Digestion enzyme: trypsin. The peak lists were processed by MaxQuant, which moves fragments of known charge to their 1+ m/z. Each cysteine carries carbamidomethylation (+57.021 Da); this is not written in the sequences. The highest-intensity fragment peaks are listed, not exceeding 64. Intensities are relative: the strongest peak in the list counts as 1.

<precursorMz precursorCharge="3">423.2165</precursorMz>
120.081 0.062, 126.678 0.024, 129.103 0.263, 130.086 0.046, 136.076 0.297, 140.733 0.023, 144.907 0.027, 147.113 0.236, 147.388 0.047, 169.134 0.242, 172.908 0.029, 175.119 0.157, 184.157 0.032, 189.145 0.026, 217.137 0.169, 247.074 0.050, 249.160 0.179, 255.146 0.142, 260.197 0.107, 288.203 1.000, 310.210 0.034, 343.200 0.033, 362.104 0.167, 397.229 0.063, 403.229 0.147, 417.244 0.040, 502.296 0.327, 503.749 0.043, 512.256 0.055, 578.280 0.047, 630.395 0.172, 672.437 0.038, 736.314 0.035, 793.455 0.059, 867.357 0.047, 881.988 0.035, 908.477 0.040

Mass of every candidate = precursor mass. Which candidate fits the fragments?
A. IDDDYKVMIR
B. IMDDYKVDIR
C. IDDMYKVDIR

The peptide is IMDDYKVDIR (B). Tally of matched b and y ions: 2 for A, 9 for B and 7 for C.

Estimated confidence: 0.99
Identified fragments: y1 = 175.119, y2 = 288.203, y3 = 403.229, y4 = 502.296, y5 = 630.395, y6 = 793.455, y6^2 = 397.229, y7 = 908.477, y8^2 = 512.256, y8-17^2 = 503.749, a2 = 217.137, internal MD = 247.074, internal MDD = 362.104, imm. Y = 136.076